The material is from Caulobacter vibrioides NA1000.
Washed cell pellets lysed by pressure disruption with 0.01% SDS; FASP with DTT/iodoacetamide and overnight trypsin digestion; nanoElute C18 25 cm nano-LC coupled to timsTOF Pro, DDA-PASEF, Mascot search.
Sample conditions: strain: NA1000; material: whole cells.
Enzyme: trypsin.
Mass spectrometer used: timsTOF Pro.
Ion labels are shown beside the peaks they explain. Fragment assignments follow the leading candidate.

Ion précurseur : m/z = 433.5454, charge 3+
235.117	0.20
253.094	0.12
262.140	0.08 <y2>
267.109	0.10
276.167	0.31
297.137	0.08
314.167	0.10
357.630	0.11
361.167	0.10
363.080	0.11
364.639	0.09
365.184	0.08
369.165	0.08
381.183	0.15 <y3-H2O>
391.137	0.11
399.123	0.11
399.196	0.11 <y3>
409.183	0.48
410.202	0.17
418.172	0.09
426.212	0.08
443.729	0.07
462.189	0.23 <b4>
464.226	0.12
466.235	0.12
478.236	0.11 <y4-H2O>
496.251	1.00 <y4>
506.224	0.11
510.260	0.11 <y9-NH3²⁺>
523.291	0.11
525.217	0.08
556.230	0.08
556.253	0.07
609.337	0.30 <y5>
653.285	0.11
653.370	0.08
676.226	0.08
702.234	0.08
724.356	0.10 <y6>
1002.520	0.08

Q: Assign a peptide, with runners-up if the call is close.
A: MMQALDIPHDK
ID confidence: 0.99

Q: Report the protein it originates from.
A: 3-ketoacyl-CoA thiolase (CCNA_00075, A0A0H3C565), residues 335 to 345.